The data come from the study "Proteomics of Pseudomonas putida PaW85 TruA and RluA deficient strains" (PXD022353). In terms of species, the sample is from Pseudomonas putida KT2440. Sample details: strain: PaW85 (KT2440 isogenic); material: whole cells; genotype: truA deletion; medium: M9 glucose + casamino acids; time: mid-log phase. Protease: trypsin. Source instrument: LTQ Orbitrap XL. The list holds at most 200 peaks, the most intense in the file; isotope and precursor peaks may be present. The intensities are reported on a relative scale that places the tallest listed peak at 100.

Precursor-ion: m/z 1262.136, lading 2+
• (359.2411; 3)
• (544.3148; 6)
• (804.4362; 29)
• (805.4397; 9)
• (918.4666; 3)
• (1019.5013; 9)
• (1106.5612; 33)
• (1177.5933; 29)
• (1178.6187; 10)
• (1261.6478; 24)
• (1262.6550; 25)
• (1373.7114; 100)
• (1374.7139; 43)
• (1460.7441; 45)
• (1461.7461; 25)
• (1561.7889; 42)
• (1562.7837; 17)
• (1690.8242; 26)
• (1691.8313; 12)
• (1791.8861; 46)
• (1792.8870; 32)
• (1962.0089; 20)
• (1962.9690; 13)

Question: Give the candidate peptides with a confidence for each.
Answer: IVEGYGLTETSPVASTNPYGQLAR (confidence 0.99)

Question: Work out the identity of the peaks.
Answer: 359.2411 is y3+, 544.3148 is y5+, 804.4362 is y7+, 805.4397 is y7+ M+1, 918.4666 is y8+, 1106.5612 is y10+, 1177.5933 is y11+, 1373.7114 is y13+, 1374.7139 is y13+ M+1, 1460.7441 is y14+, 1461.7461 is y14+ M+1, 1561.7889 is y15+, 1562.7837 is y15+ M+1, 1690.8242 is y16+, 1691.8313 is y16+ M+1, 1791.8861 is y17+, 1792.8870 is y17+ M+1, 1962.0089 is y19+, 1962.9690 is b19-NH3+